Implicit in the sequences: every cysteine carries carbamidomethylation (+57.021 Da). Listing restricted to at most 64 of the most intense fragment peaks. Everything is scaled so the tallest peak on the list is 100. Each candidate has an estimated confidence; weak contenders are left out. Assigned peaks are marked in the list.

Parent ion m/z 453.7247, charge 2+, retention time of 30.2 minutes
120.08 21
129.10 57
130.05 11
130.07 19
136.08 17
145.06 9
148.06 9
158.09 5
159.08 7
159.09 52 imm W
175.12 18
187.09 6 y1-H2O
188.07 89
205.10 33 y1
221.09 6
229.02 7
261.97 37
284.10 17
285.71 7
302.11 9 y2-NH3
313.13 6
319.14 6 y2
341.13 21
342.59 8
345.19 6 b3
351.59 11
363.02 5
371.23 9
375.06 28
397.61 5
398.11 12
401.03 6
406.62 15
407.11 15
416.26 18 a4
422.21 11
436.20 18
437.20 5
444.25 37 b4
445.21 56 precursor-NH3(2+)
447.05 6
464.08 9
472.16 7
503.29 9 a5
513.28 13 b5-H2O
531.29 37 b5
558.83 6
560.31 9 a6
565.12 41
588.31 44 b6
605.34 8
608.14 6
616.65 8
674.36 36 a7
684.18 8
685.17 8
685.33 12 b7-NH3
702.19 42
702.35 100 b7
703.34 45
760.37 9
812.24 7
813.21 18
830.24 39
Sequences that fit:
#1 RTSVSGNW, firm, 99%
Modifications: none
Intensity explained: 38%
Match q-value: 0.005
Organism: Homo sapiens
Termini: one end was not made by the enzyme
Residues the ladder does not order: R1-S3

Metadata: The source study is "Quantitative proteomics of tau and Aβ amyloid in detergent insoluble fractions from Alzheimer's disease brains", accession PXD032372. The sample derives from Homo sapiens. Experimental condition: material: frontal cortex; clinical group: Alzheimer's disease. For digestion, Lys-N was used. Fragmentation: HCD; instrument: Orbitrap Eclipse.